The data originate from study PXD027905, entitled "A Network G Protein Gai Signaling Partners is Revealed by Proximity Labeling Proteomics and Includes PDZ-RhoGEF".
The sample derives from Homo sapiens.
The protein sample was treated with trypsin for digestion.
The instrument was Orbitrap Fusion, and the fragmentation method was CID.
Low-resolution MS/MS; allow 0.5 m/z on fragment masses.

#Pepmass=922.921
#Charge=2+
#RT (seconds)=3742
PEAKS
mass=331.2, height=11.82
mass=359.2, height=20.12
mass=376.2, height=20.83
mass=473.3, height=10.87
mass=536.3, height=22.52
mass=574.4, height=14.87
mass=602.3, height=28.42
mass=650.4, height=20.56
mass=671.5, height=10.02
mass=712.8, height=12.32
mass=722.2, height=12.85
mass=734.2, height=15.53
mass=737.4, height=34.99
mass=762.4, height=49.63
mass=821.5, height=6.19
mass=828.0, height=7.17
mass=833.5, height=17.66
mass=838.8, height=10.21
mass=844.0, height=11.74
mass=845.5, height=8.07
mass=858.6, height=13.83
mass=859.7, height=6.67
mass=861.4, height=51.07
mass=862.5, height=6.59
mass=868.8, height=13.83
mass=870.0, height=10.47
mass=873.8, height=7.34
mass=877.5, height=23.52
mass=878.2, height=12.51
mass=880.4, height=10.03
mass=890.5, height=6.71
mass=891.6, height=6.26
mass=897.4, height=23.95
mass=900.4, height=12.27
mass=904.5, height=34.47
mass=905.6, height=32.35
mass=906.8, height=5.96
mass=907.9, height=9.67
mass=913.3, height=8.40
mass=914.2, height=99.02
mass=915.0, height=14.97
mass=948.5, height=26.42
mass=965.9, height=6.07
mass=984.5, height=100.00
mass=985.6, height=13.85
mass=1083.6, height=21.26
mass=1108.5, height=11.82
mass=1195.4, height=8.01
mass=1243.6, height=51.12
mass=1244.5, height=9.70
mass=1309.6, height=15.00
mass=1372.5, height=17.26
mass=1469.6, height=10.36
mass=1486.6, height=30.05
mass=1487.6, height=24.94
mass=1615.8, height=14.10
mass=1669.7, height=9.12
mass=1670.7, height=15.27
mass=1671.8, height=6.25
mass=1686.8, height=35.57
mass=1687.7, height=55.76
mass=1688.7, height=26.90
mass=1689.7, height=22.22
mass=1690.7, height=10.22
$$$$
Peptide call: [TMT6plex]-ENEC[Carbamidomethyl]VSC[Carbamidomethyl]SNC[Carbamidomethyl]K[TMT6plex]
Match probability: 99%
Modifications: a TMT 6/10/11-plex tag on the N-terminus, carbamidomethylation on C4, carbamidomethylation on C7, carbamidomethylation on C10 and a TMT 6/10/11-plex tag on K11 | Chemical formula: C66[13C]8H123N19[15N]2O27S3 | Backbone bonds with an ion: 10 of 10 | Taxon: Homo sapiens | Measured neutral mass: 1843.827 Da
Peak assignments: 984.5 y6, 914.2 parent-H2O++, 1243.6 y8, 861.4 b5, 762.4 b4, 737.4 y4, 1486.6 y10, 602.3 b3, 948.5 b6, 1487.6 y10 isotope, 897.4 y5, 536.3 y2, 1083.6 y7, 376.2 y1, 650.4 y3, 359.2 b1, 1372.5 y9, 1309.6 b9, 574.4 a3, 985.6 y6 isotope, 331.2 a1, 1108.5 b7, 473.3 b2, 1469.6 b10, 880.4 y5-NH3, 1244.5 y8 isotope, 1195.4 b8, 862.5 b5 isotope